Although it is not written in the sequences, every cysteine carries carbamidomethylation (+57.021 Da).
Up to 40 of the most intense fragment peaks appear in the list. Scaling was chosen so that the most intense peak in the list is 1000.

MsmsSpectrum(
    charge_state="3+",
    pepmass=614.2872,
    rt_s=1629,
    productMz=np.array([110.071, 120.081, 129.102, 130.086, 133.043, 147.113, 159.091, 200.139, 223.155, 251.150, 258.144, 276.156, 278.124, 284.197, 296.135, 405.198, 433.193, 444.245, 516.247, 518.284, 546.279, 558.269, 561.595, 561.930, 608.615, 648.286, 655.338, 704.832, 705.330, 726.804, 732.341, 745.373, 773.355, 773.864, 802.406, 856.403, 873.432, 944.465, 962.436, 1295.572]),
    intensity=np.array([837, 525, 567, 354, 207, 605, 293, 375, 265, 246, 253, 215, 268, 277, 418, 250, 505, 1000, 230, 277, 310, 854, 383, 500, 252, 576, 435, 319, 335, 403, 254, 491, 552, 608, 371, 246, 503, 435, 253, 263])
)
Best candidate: ASHHIGEFCFHEIEK
Chance of being right: 0.99
Modifications: only the fixed ones; Bond coverage: 12 of 14; Measured neutral mass: 1839.840 Da; Order not fixed by the main ion series: A1-S2, G6-E7
Fragment ions:
- Imm-H, 110.071
- Imm-F, 120.081
- y1-H2O, 129.102
- y1-NH3, 130.086
- Imm-C(cam), 133.043
- y1, 147.113
- HI-CO internal, 223.155
- HI internal, 251.150
- y2-H2O, 258.144
- y2, 276.156
- b3-H2O, 278.124
- b3, 296.135
- a4, 405.198
- b4, 433.193
- y4, 518.284
- b5, 546.279
- y13³⁺, 561.595
- y13³⁺ isotope, 561.930
- p-NH3³⁺, 608.615
- y10²⁺, 648.286
- y5, 655.338
- y11²⁺, 704.832
- y11²⁺ isotope, 705.330
- b12²⁺, 726.804
- b7, 732.341
- y12²⁺, 773.355
- y12²⁺ isotope, 773.864
- y6, 802.406
- y7, 962.436
- y10, 1295.572

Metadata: Experimental condition: run type: standard; material: synthetic tryptic peptide pool. Fragment spectra were generated by HCD and measured on Orbitrap Fusion ETD. The peptides are synthetic standards.